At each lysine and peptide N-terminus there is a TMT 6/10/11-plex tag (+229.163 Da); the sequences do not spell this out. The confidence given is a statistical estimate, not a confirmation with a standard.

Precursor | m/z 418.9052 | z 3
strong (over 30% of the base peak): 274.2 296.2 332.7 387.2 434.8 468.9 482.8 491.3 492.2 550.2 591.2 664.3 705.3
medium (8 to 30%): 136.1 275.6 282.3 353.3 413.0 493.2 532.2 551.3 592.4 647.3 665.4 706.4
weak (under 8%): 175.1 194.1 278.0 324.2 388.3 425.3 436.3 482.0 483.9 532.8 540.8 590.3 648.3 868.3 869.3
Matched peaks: [(492.2, "b2"), (434.8, "b5(2+)"), (274.2, "y2"), (550.2, "y4"), (664.3, "y5"), (591.2, "b3"), (705.3, "b4"), (332.7, "y5(2+)"), (387.2, "y3"), (296.2, "b3(2+)"), (491.3, "b6(2+)"), (413.0, "p-18(3+)"), (275.6, "y4(2+)"), (353.3, "b4(2+)"), (665.4, "y5 13C"), (592.4, "b3 13C"), (706.4, "b4 13C"), (551.3, "y4 13C"), (647.3, "y5-17"), (493.2, "b2 13C"), (136.1, "immonium Y"), (532.2, "b7-18(2+) or b7-17(2+)"), (868.3, "b5"), (388.3, "y3 13C"), (540.8, "b7(2+)"), (175.1, "y1"), (648.3, "y5-17 13C"), (869.3, "b5 13C"), (194.1, "y3(2+)")]
Proposed sequence: DFVNYLVR
Reliability: firm, 99%
Modified residues: only the fixed ones
Formula: C56[13C]4H92N13[15N]O15
Monoisotopic mass: 1253.6971 Da
Cleavages seen: 6 of 7
Protein match: ATP-dependent RNA helicase A (DHX9, Q08211)
Protein positions: 64-71

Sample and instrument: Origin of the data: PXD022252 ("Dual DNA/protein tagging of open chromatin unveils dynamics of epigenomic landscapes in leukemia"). Taxonomy: Homo sapiens. The proteins had been digested by trypsin. MS instrument: LTQ Orbitrap | fragmentation: CID. Fragment masses are of low resolution, good to about 0.5 m/z.